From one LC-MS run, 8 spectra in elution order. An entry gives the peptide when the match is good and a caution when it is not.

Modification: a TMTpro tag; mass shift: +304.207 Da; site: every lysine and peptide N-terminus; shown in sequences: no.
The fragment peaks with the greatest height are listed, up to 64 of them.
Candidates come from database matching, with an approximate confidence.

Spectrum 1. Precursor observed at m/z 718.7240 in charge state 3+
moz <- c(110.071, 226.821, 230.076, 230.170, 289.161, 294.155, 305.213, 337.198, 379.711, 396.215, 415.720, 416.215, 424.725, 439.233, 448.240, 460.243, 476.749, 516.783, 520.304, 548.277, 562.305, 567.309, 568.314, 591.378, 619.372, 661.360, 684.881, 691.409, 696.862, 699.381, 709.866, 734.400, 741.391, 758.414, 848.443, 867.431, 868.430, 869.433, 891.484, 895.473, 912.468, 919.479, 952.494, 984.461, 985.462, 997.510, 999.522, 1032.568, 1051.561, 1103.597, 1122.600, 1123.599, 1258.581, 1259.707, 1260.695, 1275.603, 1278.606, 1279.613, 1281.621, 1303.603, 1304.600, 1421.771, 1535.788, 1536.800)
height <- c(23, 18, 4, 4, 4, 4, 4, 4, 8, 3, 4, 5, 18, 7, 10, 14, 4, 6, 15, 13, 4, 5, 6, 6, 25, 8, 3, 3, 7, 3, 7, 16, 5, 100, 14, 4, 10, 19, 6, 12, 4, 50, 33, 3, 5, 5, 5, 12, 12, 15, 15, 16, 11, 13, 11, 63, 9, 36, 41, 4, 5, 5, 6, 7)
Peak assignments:
y6 548.277
y7 +L 661.360
y8 +P 758.414
y8++ 379.711
y9 +H 895.473
y9++ 448.240
y10 +G 952.494
y10++ 476.749
y11 +V 1051.561
y12 +A 1122.600
y17 1535.788
b2 +TN 520.304
b3 +V 619.372
b4 +N(deam) 734.400
b6 +GG 848.443
b7 +A 919.479
b8 +I 1032.568
b9 +A 1103.597
y8-NH3 741.391
y9-H2O++ 439.233
a3 591.378
a7 891.484
internal N(deam)GG 230.076
internal VGH 294.155
immonium H 110.071
tag ion 305.213
y12 13C 1123.599
y17 13C 1536.800
Peptide call: TNVN(deam)GGAIAVGHPLGASGTR (99%)
Monoisotopic mass: 2153.1514 Da

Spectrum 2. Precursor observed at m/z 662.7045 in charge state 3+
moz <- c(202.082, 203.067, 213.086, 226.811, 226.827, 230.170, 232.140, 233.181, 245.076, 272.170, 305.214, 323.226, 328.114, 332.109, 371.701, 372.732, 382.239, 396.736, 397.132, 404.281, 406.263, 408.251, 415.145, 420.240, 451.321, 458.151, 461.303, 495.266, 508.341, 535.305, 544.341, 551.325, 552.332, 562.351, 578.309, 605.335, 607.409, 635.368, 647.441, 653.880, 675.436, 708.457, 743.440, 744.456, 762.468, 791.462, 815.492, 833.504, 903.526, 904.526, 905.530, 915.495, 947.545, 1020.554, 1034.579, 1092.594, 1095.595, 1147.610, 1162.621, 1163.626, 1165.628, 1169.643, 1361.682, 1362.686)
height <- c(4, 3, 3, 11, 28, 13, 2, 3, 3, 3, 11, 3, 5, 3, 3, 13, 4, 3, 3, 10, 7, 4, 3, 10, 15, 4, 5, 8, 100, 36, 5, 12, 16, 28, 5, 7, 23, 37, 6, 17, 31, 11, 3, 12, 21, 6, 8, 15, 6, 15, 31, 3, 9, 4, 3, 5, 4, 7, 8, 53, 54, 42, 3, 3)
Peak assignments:
y1 +K 451.321
y2 +G 508.341
y3 +V 607.409
y4 +T 708.457
b1 +V 404.281
b2 +G 461.303
b3 +T 562.351
b4 +I 675.436
b5 +S 762.468
b6 +A 833.504
b7 +N 947.545
b8 +S 1034.579
b3-H2O 544.341
b5-H2O 744.456
b6-H2O 815.492
b11-H2O 1361.682
a4 647.441
internal SDE 332.109
tag ion 305.214
b11-H2O 13C 1362.686
Peptide call: VGTISANSDETVGK (99%)
Monoisotopic mass: 1985.0926 Da

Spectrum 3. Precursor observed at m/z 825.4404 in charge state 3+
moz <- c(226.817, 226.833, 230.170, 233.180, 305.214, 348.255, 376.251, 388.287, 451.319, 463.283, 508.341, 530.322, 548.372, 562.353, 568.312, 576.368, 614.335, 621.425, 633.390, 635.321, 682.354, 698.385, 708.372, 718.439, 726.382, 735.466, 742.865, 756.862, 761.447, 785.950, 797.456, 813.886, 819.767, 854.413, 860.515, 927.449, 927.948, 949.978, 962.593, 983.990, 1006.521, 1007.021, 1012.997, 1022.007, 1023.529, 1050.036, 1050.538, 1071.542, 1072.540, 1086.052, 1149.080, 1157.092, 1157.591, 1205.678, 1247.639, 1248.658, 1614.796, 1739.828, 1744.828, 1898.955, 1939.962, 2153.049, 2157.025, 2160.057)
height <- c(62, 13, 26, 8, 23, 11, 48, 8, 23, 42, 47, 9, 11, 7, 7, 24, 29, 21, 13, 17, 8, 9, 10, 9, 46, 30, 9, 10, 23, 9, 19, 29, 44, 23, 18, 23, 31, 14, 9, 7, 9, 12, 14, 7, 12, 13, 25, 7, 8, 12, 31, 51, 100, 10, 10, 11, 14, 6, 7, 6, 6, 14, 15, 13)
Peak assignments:
y1 +K 451.319
y2 +G 508.341
y3 +L 621.425
y4 +N 735.466
y6 +NI 962.593
y8++ +NE(na) 614.335
y12 1614.796
y15 +GQV 1898.955
y15++ 949.978
y16++ +I 1006.521
y17++ +S 1050.036
b1 +A 376.251
b2 +S 463.283
b3 +I 576.368
b4 +G 633.390
b5 +Q 761.447
b6 +V 860.515
y4-NH3 718.439
a1 348.255
a3 548.372
prec-NH3+++ 819.767
tag ion 305.214
y16++ 13C 1007.021
y17++ 13C 1050.538
Peptide call: ASIGQVGNTDNENINLGK with a sodium ion in place of a proton (+21.982 Da); the site is not settled (90%)

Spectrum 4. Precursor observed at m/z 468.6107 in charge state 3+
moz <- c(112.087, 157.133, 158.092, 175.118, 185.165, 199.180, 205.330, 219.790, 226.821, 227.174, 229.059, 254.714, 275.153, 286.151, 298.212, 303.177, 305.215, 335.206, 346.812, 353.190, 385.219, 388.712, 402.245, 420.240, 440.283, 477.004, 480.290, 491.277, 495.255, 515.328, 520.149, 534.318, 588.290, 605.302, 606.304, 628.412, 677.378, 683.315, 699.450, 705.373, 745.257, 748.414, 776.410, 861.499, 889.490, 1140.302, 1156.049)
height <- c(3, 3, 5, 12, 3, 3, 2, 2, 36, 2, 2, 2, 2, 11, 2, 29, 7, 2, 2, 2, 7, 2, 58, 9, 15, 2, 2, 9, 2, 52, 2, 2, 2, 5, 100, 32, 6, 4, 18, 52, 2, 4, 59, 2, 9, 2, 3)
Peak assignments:
y1 +R 175.118
y3 +GA 303.177
y4 +V 402.245
y5 +L 515.328
y6 +L 628.412
y7 +A 699.450
b1 +D 420.240
b2 +A 491.277
b3 +D 606.304
b4 +V 705.373
b5 +A 776.410
b6 +L 889.490
y1-NH3 158.092
y3-NH3 286.151
y4-NH3 385.219
b3-H2O 588.290
a4 677.378
a5 748.414
a6 861.499
internal LL-CO 199.180
internal LL 227.174
internal ALL 298.212
immonium R-NH3 112.087
tag ion 305.215
Peptide call: DADVALLVGAR (99%)
Monoisotopic mass: 1402.8105 Da

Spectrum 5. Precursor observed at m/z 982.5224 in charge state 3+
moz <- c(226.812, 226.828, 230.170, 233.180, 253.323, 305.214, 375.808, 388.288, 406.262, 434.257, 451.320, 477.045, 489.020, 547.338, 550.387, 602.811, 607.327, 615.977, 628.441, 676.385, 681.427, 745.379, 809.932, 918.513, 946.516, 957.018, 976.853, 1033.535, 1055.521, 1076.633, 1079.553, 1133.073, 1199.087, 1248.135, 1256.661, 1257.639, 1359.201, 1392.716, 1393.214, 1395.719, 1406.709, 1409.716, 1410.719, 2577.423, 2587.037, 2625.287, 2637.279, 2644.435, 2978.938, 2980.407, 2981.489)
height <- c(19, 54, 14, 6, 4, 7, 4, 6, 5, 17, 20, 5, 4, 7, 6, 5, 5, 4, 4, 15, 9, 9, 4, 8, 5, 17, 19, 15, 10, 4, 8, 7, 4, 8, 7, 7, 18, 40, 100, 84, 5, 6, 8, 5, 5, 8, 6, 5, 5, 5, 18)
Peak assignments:
y1 +K 451.320
y2 +V 550.387
y3 +M 681.427
y11++ 957.018
y16++ 1256.661
b1 +E 434.257
b2 +I 547.338
b3 +E 676.385
b5 +LE 918.513
b6 +D 1033.535
b14++ 1133.073
b16++ +MV 1248.135
a1 406.262
prec-NH3+++ 976.853
tag ion 305.214
Peptide call: EIELEDKFENMGAQMVK with a sodium ion in place of a proton (+21.982 Da); the site is not settled (90%)

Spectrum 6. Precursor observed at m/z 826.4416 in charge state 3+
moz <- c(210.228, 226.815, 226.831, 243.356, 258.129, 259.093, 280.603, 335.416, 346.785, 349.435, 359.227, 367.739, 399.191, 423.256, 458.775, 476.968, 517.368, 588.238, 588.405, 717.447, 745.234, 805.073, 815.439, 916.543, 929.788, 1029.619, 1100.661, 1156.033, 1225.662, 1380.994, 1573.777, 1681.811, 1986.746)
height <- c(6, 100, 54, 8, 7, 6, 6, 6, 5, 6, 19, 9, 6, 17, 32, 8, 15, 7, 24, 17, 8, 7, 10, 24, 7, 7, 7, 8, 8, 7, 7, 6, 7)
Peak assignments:
b2 +VL 517.368
b3 +A 588.405
b4 +E 717.447
b6 +QA 916.543
b7 +L 1029.619
b8 +A 1100.661
Peptide call: VLAEQALAQPTTDELM(ox)TLVN (80%); else VLAEQALAQP(ox)TTDELMTLVN (5%)

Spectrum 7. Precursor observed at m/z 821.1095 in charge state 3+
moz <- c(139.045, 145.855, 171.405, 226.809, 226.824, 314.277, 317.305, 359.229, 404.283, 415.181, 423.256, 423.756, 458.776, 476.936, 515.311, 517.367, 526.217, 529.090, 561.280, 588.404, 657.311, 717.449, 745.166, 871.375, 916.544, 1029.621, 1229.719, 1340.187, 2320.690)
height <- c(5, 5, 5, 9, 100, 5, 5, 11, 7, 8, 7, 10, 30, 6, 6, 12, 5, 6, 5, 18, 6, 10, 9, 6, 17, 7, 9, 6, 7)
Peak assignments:
b1 +V 404.283
b2 +L 517.367
b3 +A 588.404
b4 +E 717.449
b6 +QA 916.544
b7 +L 1029.621
internal PTTD 415.181
internal PTTDEL 657.311
Peptide call: VLAEQALAQPTTDELMTLVN (90%)
Monoisotopic mass: 2460.3106 Da

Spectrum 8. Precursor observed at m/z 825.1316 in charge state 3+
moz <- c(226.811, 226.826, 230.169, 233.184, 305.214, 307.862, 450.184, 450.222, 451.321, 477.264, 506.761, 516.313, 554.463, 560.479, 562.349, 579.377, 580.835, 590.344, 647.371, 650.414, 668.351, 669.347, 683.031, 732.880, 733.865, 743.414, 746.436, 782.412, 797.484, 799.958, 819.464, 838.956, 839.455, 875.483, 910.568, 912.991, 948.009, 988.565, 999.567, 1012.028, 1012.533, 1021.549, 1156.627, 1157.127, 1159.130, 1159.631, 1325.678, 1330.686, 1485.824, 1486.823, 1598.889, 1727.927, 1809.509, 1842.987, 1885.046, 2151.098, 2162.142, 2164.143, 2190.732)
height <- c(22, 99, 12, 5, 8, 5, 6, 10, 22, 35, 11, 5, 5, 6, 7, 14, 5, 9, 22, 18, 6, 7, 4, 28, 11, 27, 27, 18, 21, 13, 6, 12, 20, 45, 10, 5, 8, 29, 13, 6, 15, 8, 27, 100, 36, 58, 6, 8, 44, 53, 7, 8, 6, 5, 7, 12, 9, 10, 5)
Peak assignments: no ion series assigned
Peptide call: unassigned

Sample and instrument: Cleaved with trypsin. Source instrument: Orbitrap Fusion Lumos.